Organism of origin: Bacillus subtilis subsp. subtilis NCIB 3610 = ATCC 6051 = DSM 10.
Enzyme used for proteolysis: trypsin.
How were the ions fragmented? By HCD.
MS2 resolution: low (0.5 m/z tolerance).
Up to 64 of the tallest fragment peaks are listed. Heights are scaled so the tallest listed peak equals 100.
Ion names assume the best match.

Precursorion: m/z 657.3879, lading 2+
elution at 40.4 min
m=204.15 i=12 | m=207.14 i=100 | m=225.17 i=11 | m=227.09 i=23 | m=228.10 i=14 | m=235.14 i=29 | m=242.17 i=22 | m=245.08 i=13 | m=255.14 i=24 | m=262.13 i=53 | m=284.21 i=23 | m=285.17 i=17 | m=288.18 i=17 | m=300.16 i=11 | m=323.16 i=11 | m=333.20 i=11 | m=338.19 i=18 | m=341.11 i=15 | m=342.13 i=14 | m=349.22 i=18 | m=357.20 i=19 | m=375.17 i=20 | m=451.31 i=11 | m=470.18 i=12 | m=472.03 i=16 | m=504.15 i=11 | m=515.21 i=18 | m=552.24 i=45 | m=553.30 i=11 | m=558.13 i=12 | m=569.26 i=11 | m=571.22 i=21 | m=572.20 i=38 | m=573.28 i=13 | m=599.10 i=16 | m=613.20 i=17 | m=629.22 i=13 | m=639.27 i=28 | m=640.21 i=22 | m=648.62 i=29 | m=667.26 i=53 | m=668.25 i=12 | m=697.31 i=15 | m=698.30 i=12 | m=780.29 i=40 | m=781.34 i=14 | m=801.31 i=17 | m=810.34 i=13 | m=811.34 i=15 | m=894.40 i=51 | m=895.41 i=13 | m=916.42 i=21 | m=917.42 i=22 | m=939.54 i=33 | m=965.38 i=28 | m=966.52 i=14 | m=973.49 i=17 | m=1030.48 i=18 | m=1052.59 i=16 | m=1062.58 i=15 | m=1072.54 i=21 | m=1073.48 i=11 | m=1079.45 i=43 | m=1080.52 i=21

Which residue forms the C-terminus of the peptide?
Aspartate, symbol D.

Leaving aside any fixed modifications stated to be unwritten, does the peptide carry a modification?
Negative.

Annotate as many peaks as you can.
225.17 (b2-NH3), 242.17 (b2), 245.08 (y2-NH3), 262.13 (y2), 323.16 (b3-H2O), 341.11 (b3), 375.17 (y3), 451.31 (b5-H2O), 504.15 (y4), 648.62 (parent-H2O²⁺), 697.31 (b7), 916.42 (y8), 939.54 (b9), 973.49 (y9), 1052.59 (b10), 1072.54 (y10), 1073.48 (y10 isotope)

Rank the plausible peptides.
KLVGADLIEIKD
Match probability: 99%
Could also be: none close

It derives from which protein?
DNA polymerase III subunit tau (dnaX, P09122), residues 552 to 563.

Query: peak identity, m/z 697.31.
m/z 697.31 is b7: the first 7 residues (KLVGADL), charge 1+.

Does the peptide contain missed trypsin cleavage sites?
The number of missed sites is 2: after K1 and K11.